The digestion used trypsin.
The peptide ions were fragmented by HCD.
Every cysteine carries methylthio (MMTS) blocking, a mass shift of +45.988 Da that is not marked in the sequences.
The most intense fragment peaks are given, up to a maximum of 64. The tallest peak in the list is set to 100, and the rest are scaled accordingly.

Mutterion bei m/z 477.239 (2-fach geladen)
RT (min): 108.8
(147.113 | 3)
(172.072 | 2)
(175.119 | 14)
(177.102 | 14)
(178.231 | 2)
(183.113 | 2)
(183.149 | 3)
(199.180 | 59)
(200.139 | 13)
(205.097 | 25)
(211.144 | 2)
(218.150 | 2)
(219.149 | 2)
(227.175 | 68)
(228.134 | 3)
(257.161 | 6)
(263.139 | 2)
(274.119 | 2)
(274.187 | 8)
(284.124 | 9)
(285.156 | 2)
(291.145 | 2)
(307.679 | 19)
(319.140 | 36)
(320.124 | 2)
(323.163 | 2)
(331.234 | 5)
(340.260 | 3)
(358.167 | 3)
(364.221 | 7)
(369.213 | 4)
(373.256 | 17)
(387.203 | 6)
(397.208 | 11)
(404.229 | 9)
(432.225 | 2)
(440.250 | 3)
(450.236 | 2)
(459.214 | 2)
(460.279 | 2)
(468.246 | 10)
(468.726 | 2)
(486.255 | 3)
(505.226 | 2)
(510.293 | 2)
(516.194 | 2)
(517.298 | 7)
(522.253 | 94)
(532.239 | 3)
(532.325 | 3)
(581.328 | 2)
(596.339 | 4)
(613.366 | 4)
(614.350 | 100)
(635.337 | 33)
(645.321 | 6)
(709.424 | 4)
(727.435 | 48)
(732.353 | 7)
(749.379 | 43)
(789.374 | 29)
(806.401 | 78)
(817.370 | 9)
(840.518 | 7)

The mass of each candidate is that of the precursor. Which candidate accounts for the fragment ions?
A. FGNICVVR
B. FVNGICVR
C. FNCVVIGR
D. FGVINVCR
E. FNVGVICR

Answer: A

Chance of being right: 0.99
Assignments: 175.119 = y1; 274.187 = y2; 373.256 = y3; 522.253 = y4; 635.337 = y5; 749.379 = y6; 806.401 = y7; 205.097 = b2; 319.140 = b3; 432.225 = b4; 257.161 = y2-NH3; 505.226 = y4-NH3; 732.353 = y6-NH3; 789.374 = y7-NH3; 177.102 = a2; 291.145 = a3; 404.229 = a4; 468.726 = precursor-NH3²⁺; 172.072 = int GN; 200.139 = int NI-CO; 228.134 = int NI; 285.156 = int GNI